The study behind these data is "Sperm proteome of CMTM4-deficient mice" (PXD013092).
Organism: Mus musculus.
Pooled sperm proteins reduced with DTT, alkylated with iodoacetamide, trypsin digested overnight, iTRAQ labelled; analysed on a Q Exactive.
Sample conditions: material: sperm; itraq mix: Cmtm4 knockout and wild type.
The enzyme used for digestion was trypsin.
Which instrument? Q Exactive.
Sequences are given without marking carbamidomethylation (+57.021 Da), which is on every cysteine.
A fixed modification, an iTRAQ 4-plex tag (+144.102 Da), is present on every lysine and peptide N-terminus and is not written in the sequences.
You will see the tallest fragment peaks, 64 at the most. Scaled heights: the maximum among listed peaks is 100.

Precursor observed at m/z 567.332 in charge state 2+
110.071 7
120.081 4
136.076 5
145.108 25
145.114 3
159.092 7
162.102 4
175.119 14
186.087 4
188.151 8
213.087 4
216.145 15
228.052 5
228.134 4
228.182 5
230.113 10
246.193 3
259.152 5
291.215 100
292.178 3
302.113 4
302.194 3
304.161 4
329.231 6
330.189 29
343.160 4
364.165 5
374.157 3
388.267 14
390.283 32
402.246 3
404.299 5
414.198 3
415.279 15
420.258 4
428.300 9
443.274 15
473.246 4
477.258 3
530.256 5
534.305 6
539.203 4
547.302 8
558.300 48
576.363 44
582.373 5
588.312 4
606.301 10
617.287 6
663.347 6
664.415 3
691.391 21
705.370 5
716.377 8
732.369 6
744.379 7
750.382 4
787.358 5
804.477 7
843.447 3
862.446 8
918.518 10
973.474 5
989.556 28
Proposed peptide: ANIDWVK
P(correct): 99%
Competing matches: none close
PTMs: only the fixed ones
Calculated mass: 1132.6484 Da
Intensity explained: 60%
Bond coverage: 6 of 6
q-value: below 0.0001
Order taken from the database: none
Annotation:
tag ion: 145.108
W immonium: 159.092
a1+: 188.151
b1+: 216.145
int. NI: 228.134
y1+: 291.215
int. DW: 302.113
a2+: 302.194
b2+: 330.189
int. NID: 343.160
y2+: 390.283
a3+: 415.279
b3+: 443.274
b4+: 558.300
y3+: 576.363
y4+: 691.391
b5+: 744.379
y5+: 804.477
b6+: 843.447
y6+: 918.518